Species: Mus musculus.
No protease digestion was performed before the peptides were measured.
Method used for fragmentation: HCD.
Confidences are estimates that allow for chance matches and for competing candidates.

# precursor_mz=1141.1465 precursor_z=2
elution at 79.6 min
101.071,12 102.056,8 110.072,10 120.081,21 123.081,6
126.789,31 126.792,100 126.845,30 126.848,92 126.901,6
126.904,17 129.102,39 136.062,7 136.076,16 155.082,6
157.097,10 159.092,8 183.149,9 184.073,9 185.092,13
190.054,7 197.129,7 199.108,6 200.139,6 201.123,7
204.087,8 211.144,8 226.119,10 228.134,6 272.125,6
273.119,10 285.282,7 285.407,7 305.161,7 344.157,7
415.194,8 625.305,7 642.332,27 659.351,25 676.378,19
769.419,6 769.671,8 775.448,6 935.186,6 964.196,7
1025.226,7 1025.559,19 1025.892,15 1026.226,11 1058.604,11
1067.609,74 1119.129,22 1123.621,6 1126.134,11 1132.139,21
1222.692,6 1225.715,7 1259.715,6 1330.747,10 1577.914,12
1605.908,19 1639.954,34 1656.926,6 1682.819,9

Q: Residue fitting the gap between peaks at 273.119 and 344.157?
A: It works out to 71.038, which fits alanine (A) (residue mass 71.037).

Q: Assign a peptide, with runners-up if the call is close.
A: SGQAAARPLVATVGLNVPASVRF [99%]

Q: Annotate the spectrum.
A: 101.071 Q immonium, 120.081 F immonium, 273.119 b3, 305.161 y2-NH3, 344.157 b4, 415.194 b5, 625.305 b7-NH3, 642.332 b7, 659.351 y6-NH3, 676.378 y6, 775.448 y7, 1058.604 b22++, 1123.621 b12, 1132.139 precursor-H2O++, 1222.692 b13, 1259.715 y12, 1330.747 y13, 1577.914 a17, 1605.908 b17, 1639.954 y16

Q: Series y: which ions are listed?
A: y6, y7, y12, y13 and y16.

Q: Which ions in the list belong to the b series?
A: b3, b4, b5, b7, b12, b13, b17 and b22.

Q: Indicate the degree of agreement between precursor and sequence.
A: The deviation from the calculated m/z of 1141.1424 is +3.6 ppm.